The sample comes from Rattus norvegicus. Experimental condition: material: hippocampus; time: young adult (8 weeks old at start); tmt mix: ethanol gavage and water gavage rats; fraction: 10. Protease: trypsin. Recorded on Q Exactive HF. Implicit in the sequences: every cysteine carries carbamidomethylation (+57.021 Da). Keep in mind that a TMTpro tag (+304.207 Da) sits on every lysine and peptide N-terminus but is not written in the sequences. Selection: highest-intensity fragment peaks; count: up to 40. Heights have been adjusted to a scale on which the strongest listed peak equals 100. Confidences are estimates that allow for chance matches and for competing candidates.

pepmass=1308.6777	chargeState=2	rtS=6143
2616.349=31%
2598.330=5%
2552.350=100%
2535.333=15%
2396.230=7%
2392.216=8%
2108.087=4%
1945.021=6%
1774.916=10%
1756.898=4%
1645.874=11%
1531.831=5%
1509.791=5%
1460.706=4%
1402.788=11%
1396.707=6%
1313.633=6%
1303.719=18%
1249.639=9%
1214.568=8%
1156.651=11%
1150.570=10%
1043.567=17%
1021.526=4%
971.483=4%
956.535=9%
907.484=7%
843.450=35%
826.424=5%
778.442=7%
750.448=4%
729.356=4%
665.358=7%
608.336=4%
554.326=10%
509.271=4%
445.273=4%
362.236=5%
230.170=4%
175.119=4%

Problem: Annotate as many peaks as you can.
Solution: 843.450: y7; 2616.349: precursor; 1303.719: y11; 1043.567: y9; 1402.788: y12; 1156.651: y10; 1645.874: y14; 1150.570: b8-CH4SO; 1774.916: y15; 1249.639: b9-CH4SO; 956.535: y8; 1214.568: b8; 778.442: b5-CH4SO; 907.484: b6-CH4SO; 665.358: b4-CH4SO; 1396.707: b10-CH4SO; 1945.021: y17; 1313.633: b9; 362.236: b1; 1531.831: y13; 1509.791: b11-CH4SO; 826.424: y7-NH3; 729.356: b4; 175.119: y1; 445.273: b2-CH4SO; 971.483: b6; 608.336: b3-CH4SO; 509.271: b2; 1021.526: b7-CH4SO; 2108.087: y18; 1460.706: b10

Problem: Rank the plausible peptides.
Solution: GM[+15.9949]YGIENEVFLSLPCILNAR [0.99]

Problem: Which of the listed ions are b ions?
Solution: b1, b2, b4, b6, b8, b9 and b10.

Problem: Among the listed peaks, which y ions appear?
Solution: y1, y7, y8, y9, y10, y11, y12, y13, y14, y15, y17 and y18.

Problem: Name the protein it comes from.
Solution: L-lactate dehydrogenase B chain (Ldhb, P42123), residues 280 to 299.